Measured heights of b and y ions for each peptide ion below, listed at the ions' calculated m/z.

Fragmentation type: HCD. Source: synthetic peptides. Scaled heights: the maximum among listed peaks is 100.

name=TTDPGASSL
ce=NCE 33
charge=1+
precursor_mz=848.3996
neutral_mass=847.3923
m/e,Abund,Annotation
219.134,5,y2
306.166,3,y3
318.130,10,b3
415.182,2,b4
472.204,5,b5
531.277,100,y6
543.241,27,b6
630.273,14,b7
646.304,9,y7
717.305,5,b8

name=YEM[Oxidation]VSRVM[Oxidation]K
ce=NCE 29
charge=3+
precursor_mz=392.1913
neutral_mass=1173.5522
m/e,Abund,Annotation
147.113,51,y1
293.113,49,b2
294.148,24,y2
318.679,31,y5²⁺
368.213,59,y6²⁺
441.730,100,y7²⁺
506.252,98,y8²⁺
549.318,10,y4
636.350,96,y5
735.418,67,y6

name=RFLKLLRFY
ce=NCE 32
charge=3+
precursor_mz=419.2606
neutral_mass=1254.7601
m/e,Abund,Annotation
182.081,5,y1
304.177,38,b2
329.150,6,y2
329.724,17,b5²⁺
417.261,44,b3
464.316,6,b7²⁺
485.251,21,y3
545.356,49,b4
598.335,100,y4
711.419,77,y5
839.514,6,y6

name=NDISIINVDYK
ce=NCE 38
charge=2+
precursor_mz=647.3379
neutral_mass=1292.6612
m/e,Abund,Annotation
147.113,14,y1
230.077,100,b2
310.176,53,y2
343.161,29,b3
425.203,33,y3
430.193,4,b4
524.271,14,y4
638.314,21,y5
751.398,19,y6
864.483,6,y7
951.515,15,y8
1064.599,2,y9

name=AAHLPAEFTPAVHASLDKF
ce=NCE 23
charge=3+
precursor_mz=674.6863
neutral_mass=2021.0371
m/e,Abund,Annotation
166.086,8,y1
280.140,34,b3
294.181,5,y2
393.224,58,b4
409.208,8,y3
419.216,5,b8²⁺
458.748,2,y8²⁺
469.740,8,b9²⁺
542.793,24,y10²⁺
553.785,4,b11²⁺
593.317,4,y11²⁺
603.319,2,b12²⁺
609.324,3,y5
666.851,3,y12²⁺
671.849,6,b13²⁺
680.361,7,y6
690.357,6,b7
707.367,4,b14²⁺
731.372,3,y13²⁺
750.883,2,b15²⁺
766.891,4,y14²⁺
807.425,3,b16²⁺
815.417,100,y15²⁺
817.420,6,y7
837.425,5,b8
864.939,12,b17²⁺
871.959,14,y16²⁺
916.489,2,y8
928.986,5,b18²⁺
938.473,8,b9
940.489,2,y17²⁺
1084.579,12,y10
1106.563,1,b11
1185.626,1,y11
1205.631,2,b12

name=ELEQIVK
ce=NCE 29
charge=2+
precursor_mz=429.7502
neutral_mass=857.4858
m/e,Abund,Annotation
147.113,100,y1
243.134,10,b2
246.181,79,y2
359.265,41,y3
365.229,6,y6²⁺
487.324,46,y4
500.235,2,b4
616.366,90,y5
729.451,14,y6

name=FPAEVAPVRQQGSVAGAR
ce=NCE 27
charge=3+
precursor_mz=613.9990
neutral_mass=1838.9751
m/e,Abund,Annotation
175.119,2,y1
245.128,15,b2
316.166,8,b3
445.208,13,b4
484.272,1,b9²⁺
515.281,2,y10²⁺
544.277,7,b5
613.342,63,y12²⁺
615.314,5,b6
617.337,3,y7
648.860,67,y13²⁺
698.394,57,y14²⁺
762.916,49,y15²⁺
798.434,100,y16²⁺
846.961,16,y17²⁺

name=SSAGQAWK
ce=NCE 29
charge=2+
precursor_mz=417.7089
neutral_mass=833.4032
m/e,Abund,Annotation
147.113,26,y1
175.071,47,b2
303.130,2,b4
330.677,1,y6²⁺
333.192,44,y2
374.193,3,y7²⁺
404.229,28,y3
532.288,9,y4
589.309,83,y5
660.346,100,y6
747.378,21,y7

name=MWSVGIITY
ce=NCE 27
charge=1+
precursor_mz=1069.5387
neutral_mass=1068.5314
m/e,Abund,Annotation
182.081,2,y1
283.129,28,y2
318.127,44,b2
396.213,18,y3
405.159,30,b3
504.228,10,b4
509.297,2,y4
561.249,53,b5
566.318,9,y5
665.387,15,y6
674.333,100,b6
752.419,6,y7
787.417,33,b7
888.465,20,b8
938.498,3,y8